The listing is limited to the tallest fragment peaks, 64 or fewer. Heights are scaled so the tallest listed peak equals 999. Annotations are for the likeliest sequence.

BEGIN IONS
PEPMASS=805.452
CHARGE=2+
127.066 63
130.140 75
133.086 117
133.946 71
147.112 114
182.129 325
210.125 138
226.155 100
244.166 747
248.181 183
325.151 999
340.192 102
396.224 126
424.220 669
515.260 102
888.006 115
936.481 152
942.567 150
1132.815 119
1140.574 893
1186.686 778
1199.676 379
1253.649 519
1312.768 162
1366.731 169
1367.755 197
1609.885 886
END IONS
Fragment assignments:
147.112,y1
210.125,b2-H2O
226.155,y2-H2O
244.166,y2
325.151,b3
396.224,a4
424.220,b4
936.481,b10
1140.574,b12
1186.686,y12
1253.649,b13
1366.731,b14
Assignment: QVD(-18.01)VPSLSGAFGILPK (possible)
Precursor neutral mass: 1608.889 Da

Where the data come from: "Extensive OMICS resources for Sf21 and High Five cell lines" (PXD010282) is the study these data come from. Species listed for the study: Spodoptera frugiperda and Trichoplusia ni. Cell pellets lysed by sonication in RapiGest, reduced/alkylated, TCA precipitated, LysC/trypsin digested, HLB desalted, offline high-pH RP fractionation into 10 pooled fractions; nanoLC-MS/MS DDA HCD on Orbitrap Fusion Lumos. Sample details: strain: High Five; material: cells; extract: tryptic peptides, high pH reversed-phase prefractionated; method: MaxQuant Andromeda peak list, HCD FTMS. Protease: trypsin. Multiply charged fragments may be listed at their singly charged m/z, since the data were charge-deconvoluted.